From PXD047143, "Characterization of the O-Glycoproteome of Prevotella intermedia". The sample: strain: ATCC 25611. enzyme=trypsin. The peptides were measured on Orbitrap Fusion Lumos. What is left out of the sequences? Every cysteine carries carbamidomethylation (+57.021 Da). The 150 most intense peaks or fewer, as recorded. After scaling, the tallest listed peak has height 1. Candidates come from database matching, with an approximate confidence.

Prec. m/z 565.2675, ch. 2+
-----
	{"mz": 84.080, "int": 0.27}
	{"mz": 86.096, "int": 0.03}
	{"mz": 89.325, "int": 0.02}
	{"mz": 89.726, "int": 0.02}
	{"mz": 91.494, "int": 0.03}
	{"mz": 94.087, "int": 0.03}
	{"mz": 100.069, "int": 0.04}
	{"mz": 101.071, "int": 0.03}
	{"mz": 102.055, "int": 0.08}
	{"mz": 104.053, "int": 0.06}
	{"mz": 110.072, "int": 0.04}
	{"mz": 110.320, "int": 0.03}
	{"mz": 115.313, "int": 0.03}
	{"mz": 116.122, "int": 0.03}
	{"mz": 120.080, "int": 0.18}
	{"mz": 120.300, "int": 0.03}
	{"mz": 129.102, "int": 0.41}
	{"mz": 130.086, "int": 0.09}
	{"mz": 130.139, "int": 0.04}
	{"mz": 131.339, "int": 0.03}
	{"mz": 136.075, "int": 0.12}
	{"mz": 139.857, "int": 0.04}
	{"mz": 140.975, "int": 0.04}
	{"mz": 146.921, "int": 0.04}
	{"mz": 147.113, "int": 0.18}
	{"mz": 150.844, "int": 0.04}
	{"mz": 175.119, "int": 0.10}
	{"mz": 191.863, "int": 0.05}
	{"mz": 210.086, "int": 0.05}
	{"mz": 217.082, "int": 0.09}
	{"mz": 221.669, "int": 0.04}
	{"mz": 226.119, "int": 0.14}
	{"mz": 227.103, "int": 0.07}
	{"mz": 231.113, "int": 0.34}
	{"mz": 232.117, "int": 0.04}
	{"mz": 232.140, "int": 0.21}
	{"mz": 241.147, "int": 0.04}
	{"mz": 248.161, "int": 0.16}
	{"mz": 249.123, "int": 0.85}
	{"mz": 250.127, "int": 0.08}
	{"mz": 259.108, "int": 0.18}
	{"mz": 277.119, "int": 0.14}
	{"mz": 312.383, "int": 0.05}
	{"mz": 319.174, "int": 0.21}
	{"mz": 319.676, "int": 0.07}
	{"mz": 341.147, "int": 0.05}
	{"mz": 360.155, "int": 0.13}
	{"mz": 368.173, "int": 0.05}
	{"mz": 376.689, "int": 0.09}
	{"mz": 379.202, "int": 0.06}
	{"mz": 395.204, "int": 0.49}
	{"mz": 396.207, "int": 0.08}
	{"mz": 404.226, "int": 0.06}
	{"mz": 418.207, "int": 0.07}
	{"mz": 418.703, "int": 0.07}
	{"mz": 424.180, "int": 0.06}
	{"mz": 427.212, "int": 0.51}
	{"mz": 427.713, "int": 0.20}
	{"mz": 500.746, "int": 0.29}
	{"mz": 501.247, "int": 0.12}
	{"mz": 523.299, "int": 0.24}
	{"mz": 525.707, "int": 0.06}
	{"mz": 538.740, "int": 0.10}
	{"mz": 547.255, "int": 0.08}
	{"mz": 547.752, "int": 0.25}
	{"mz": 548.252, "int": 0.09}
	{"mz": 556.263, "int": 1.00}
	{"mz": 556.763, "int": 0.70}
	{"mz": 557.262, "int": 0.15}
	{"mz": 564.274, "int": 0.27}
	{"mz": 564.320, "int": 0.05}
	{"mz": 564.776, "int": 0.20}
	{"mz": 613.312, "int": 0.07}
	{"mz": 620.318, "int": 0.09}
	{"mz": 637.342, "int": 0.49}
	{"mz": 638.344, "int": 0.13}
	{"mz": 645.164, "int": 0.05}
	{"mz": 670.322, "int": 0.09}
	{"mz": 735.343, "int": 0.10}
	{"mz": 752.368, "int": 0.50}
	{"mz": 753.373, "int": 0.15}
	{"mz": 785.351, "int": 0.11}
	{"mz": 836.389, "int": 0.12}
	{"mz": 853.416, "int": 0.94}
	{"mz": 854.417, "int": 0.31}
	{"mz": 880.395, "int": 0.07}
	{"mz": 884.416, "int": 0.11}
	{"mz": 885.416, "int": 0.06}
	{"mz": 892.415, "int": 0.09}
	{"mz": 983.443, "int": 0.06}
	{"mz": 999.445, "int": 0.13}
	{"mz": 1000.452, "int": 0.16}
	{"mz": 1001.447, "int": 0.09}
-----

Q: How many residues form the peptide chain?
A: It contains 9 residues.

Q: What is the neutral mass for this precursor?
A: Taking the proton mass 1.00728 off the m/z and then multiplying by 2 gives 1128.520 Da.

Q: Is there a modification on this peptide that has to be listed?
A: No reportable modification.

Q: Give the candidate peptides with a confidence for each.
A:
1. EFTDNKYGR 99%

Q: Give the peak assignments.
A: 84.080: immonium K-17; 102.055: a1; 120.080: immonium F; 136.075: immonium Y; 175.119: y1; 217.082: int. TD; 232.140: y2; 249.123: a2; 250.127: a2+i; 259.108: b2-18; 277.119: b2; 319.174: y5(2+); 319.676: y5(2+)+i; 360.155: b3-18; 368.173: b6(2+); 376.689: y6(2+); 395.204: y3; 396.207: y3+i; 418.207: y7-18(2+); 418.703: y7-17(2+); 427.212: y7(2+); 427.713: y7(2+)+i; 500.746: y8(2+); 501.247: y8(2+)+i; 523.299: y4; 556.263: prec-18(2+); 556.763: prec-18(2+)+i; 557.262: prec-18(2+)+2i; 620.318: y5-17; 637.342: y5; 638.344: y5+i; 752.368: y6; 753.373: y6+i; 836.389: y7-17; 853.416: y7; 854.417: y7+i
Another precursor seems to contribute: KDVDGAYMTK [z=2] - 147.113: y1; 248.161: y2; 379.202: y3; 670.322: y6; 785.351: y7; 884.416: y8; 999.445: y9